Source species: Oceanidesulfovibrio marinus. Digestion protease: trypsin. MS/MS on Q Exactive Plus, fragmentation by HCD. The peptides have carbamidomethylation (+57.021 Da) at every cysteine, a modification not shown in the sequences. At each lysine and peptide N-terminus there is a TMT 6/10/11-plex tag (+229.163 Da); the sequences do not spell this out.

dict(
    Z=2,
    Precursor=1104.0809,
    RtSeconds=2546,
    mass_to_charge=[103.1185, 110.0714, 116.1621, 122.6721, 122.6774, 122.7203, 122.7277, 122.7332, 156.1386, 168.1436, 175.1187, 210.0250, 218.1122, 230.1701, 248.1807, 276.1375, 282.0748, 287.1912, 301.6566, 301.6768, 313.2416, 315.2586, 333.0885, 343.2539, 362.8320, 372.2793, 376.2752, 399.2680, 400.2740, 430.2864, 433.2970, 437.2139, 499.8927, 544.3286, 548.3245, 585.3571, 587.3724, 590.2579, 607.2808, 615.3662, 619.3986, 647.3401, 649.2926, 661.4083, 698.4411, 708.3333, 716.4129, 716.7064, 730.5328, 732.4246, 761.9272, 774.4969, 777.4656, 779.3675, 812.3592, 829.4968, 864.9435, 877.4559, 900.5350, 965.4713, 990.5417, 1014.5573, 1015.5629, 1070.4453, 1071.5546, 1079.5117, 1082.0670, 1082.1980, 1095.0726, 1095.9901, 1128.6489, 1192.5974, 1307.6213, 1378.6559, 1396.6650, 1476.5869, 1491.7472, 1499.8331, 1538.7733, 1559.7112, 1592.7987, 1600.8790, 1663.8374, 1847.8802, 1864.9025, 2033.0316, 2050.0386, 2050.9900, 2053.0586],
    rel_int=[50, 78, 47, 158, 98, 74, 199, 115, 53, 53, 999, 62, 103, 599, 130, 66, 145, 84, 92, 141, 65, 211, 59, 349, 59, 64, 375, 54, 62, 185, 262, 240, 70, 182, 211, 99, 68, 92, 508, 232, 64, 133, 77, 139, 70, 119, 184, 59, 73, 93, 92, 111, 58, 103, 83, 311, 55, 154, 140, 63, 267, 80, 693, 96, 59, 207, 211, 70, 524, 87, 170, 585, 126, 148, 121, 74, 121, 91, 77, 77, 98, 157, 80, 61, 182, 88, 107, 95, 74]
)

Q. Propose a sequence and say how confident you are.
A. {"LSNATLADIGGSVATPGYDR": 0.99}

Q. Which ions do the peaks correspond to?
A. 175.12 y1+; 1015.56 b8+; 230.17 whole tag; 1192.60 y12+; 1095.07 p-H2O++; 607.28 y5+; 343.25 b1+; 829.50 b6+; 615.37 b4+; 315.26 a1+; 1079.51 y11+; 430.29 b2+; 716.41 b5+; 544.33 b3+; 1864.90 y19+; 1128.65 b9+; 1600.88 b15+; 1378.66 y14+; 900.54 b7+; 1307.62 y13+; 1491.75 y15+; 708.33 y6+; 779.37 y7+; 1592.80 y16+; 590.26 y5-NH3+; 1499.83 b14+; 2033.03 b19+; 1663.84 y17+; 587.37 a4+; 965.47 y9+; 1847.88 y19-NH3+

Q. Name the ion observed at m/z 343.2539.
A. mz=343.2539; ion=b1+; description=the first residue (L), charge 1+

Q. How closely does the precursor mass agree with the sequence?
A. Error +1.8 ppm vs. calculated m/z 1104.0789.

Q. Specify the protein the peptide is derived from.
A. Mannitol dehydrogenase family protein (E8L03_11675, A0ABX6NG03), residues 5 to 24 (shared; other genes: 1).

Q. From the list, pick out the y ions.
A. y1, y5, y6, y7, y9, y11, y12, y13, y14, y15, y16, y17 and y19.